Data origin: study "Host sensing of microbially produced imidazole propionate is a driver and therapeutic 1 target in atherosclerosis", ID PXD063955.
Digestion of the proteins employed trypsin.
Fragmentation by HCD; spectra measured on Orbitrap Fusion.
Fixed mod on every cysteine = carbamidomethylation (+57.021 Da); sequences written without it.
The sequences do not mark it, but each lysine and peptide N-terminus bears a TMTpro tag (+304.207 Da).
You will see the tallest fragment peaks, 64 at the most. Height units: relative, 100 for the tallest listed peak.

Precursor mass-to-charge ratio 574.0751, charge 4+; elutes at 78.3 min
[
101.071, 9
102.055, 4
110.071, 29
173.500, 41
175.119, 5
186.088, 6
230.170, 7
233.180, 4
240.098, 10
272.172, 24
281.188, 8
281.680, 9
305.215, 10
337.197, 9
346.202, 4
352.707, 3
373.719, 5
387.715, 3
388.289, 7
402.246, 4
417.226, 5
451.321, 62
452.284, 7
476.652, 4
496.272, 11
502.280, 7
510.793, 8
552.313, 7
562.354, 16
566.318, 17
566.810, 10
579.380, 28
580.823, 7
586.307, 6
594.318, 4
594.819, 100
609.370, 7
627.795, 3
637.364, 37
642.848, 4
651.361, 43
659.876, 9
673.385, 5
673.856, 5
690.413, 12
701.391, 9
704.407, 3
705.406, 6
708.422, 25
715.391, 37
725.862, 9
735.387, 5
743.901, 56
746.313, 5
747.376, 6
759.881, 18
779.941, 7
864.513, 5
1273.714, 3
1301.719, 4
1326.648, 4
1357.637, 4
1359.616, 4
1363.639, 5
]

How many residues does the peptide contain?
Residues: 15.

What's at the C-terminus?
It is lysine (K).

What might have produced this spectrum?
QRDELGQGLQGVEQK - 0.99

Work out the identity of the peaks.
101.071 imm. Q, 102.055 imm. E, 186.088 internal GQ, 281.680 y2-NH3^2+, 305.215 cleaved tag, 346.202 y3-NH3^2+, 352.707 b3^2+, 417.226 b4^2+, 451.321 y1, 502.280 b6^2+, 562.354 y2-NH3, 579.380 y2, 586.307 b8-NH3^2+, 594.819 b8^2+, 637.364 y9-NH3^2+, 642.848 b9-NH3^2+, 651.361 b9^2+, 690.413 y3-H2O, 704.407 b3, 708.422 y3, 715.391 b10^2+, 735.387 b11-NH3^2+, 743.901 b11^2+, 864.513 y5, 1273.714 y9-NH3, 1301.719 b9